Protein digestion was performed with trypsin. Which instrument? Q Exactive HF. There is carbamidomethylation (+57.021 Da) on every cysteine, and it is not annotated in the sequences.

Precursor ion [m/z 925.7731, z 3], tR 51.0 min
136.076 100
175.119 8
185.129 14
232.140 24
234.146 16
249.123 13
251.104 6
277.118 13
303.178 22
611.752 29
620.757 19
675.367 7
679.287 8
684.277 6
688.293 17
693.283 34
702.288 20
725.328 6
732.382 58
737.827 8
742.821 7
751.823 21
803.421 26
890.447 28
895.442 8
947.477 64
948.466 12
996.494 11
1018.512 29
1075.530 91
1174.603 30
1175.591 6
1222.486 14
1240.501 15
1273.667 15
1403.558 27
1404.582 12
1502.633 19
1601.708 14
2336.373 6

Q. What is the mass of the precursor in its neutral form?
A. 2774.297 Da, where the mass equals 3 times (m/z − 1.00728).

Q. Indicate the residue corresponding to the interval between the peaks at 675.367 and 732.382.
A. It works out to 57.015, which fits glycine (G) (residue mass 57.021).

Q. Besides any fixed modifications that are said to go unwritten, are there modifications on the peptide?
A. No modifications to list.

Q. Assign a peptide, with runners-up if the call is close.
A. ASAGSESRDEYSYVVVGAGSAGCVLAGR
Match probability: 0.99

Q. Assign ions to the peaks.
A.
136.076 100 Y immonium
175.119 8 y(1)
185.129 14 int LA
232.140 24 y(2)
234.146 16 unknown
249.123 13 unknown
251.104 6 int YS
277.118 13 unknown
303.178 22 y(3)
611.752 29 b(12)-18^2+
620.757 19 b(12)^2+
675.367 7 y(6)
679.287 8 unknown
684.277 6 unknown
688.293 17 unknown
693.283 34 b(13)-18^2+
702.288 20 b(13)^2+
725.328 6 unknown
732.382 58 y(7)
737.827 8 unknown
742.821 7 b(14)-18^2+
751.823 21 b(14)^2+
803.421 26 y(8)
890.447 28 y(9)
895.442 8 unknown
947.477 64 y(10)
948.466 12 unknown
996.494 11 unknown
1018.512 29 y(11)
1075.530 91 y(12)
1174.603 30 y(13)
1175.591 6 unknown
1222.486 14 b(12)-18
1240.501 15 b(12)
1273.667 15 y(14)
1403.558 27 b(13)
1404.582 12 unknown
1502.633 19 b(14)
1601.708 14 b(15)
2336.373 6 unknown

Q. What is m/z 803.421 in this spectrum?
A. The peak at m/z 803.421 belongs to y(8), i.e. the last 8 residues (AGCVLAGR), charge 1+.

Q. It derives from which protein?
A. Choline dehydrogenase, mitochondrial (CHDH, Q8NE62), residues 31 to 58.